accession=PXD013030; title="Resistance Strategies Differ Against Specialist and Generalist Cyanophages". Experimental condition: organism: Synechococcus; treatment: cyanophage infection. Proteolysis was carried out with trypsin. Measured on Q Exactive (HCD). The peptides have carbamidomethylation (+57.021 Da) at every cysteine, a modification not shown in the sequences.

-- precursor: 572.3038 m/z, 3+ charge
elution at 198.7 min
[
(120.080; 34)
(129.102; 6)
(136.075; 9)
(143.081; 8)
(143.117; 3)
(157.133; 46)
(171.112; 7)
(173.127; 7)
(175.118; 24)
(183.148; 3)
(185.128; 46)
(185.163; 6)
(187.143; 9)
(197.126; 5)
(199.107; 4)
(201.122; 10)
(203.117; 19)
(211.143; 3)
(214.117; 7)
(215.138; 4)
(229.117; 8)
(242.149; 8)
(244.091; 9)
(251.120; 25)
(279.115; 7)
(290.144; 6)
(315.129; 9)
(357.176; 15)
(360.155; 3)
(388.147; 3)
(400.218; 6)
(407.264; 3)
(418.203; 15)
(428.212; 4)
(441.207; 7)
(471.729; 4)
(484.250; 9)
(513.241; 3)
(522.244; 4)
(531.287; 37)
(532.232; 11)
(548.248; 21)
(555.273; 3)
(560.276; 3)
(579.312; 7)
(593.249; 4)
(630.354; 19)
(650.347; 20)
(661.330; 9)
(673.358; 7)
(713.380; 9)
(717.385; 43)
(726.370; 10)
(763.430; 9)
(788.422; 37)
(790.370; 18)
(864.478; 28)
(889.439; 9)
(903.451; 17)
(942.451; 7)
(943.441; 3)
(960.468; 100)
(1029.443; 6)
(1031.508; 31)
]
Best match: AAAADSLLLVELPM[Oxidation]ER, probability 0.90
Calculated mass: 1713.8971 Da; Precursor error: -4.4 ppm; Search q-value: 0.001; Residues whose order the peaks leave open: A4-L8, P13-E15
Peak labels:
* 143.081 = b2
* 175.118 = y1
* 214.117 = b3
* 484.250 = y4-CH4SO
* 548.248 = y4
* 661.330 = y5
* 713.380 = b8
* 726.370 = y6-CH4SO
* 790.370 = y6
* 889.439 = y7